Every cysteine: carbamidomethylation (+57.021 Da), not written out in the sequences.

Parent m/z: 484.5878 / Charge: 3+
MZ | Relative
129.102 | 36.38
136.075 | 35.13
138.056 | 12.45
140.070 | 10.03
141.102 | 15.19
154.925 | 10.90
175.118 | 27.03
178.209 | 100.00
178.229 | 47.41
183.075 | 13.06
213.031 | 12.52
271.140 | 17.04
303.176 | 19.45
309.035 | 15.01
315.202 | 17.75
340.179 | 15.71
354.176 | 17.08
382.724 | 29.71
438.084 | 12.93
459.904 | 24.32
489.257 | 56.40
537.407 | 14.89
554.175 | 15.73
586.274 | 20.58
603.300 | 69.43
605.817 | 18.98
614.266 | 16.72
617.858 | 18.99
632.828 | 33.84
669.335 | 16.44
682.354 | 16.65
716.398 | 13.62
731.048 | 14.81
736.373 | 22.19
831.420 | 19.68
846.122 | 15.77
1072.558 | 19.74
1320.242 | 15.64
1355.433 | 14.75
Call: K[GG]HIQDLNWQR (99%)
Molecular formula: C63H98N22O18
Calculated mass: 1450.7429 Da
Precursor mass error: -0.9 ppm
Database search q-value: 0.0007
Organism: Homo sapiens
Precursor neutral mass: 1450.742 Da
Stretches of unproven order: K1-H2, I3-Q4
Peak assignments:
175.118 y1
303.176 y2
489.257 y3
586.274 y4-NH3
603.300 y4
736.373 b5
831.420 y6
1072.558 y8

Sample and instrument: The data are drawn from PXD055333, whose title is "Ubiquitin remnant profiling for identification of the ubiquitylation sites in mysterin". Sample source (organism): Homo sapiens. Conditions of this sample: strain: HEK293T; material: cells; genotype: mysterin ATPase mutant (K2426A/K2775A) overexpression; extract: K-ε-GG ubiquitin remnant peptide enrichment. Protease: trypsin. Tandem mass spectra were obtained on Orbitrap Fusion Lumos by means of HCD fragmentation.